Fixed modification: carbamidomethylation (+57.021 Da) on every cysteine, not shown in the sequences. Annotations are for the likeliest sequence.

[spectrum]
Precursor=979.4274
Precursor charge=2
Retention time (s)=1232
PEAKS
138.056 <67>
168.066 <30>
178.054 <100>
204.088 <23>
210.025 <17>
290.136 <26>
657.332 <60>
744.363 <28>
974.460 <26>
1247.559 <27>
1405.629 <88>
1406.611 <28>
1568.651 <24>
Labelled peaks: 290.136 is y3, 657.332 is y6, 744.363 is y7, 974.460 is y9, 1247.559 is y12, 1405.629 is y14
Candidate: GGSTSYGTGSETESPRNPSS (probable)
Theoretical neutral mass: 1956.8297 Da; Error: +5.4 ppm; Matched intensity: 47%

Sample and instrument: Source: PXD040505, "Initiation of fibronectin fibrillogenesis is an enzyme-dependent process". The sample derives from Homo sapiens. The protease here was trypsin. The method of fragmentation was HCD.